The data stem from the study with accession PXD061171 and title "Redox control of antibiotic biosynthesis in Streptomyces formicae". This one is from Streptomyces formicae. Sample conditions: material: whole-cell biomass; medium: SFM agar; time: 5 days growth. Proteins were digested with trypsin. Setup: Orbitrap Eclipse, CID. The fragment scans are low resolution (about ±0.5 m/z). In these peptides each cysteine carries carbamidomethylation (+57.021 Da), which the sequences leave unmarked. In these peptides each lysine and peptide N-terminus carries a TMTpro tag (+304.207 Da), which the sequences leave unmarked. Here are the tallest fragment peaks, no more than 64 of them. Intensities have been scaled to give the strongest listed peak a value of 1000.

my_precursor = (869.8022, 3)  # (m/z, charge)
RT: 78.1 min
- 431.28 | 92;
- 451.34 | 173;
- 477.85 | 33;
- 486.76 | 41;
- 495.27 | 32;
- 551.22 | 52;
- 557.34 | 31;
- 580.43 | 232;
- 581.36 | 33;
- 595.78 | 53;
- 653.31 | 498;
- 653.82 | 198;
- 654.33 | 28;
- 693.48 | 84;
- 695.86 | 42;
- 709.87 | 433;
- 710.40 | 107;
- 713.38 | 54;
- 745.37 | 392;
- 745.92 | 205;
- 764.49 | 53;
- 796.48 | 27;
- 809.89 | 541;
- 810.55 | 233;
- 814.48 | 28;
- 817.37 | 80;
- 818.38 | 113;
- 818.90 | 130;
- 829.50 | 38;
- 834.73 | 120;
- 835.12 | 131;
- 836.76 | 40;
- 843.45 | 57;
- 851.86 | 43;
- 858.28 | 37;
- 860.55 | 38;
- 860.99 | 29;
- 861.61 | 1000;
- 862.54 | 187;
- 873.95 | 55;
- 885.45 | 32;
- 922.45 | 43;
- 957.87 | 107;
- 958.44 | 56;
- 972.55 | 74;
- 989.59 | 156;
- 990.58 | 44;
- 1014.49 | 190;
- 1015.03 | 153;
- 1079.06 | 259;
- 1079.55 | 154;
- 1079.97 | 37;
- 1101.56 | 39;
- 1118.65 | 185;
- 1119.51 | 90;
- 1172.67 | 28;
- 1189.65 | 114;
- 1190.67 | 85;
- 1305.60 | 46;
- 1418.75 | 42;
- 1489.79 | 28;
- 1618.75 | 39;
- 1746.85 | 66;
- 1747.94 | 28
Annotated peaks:
y1	451.34
y2	580.43
y3	693.48
y4	764.49
y5	861.61
y5++	431.28
y6	989.59
y6++	495.27
y7	1118.65
y8	1189.65
y12++	818.90
b2	557.34
b4	713.38
b5	814.48
b6	885.45
b7	972.55
b7++	486.76
b9++	595.78
b10	1305.60
b10++	653.31
b11	1418.75
b12	1489.79
b13	1618.75
b13++	809.89
b14	1746.85
b14++	873.95
b15++	922.45
b16++	957.87
b17++	1014.49
b18++	1079.06
y5-H2O	843.45
b5-H2O	796.48
b11++ or y10++	709.87
b12++ or y11++	745.37
y2 isotope	581.36
y5 isotope	862.54
y6 isotope	990.58
b14 isotope	1747.94
Leading candidate: DHGVTASFADLAEQPALEK
Match probability: 0.99
Modifications: only the fixed ones
Theoretical neutral mass: 2606.3837 Da
Mass error: +0.4 ppm
Backbone bonds with an ion: 15 of 18
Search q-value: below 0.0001
Protein match: Isochorismatase of siderophore biosynthesis (KY5_3432, A0A291Q9H5)
Protein positions: 49-67
Taxon: Streptomyces formicae
Observed mass: 2606.385 Da
Residues whose order the peaks leave open: D1-H2, G3-V4, F8-A9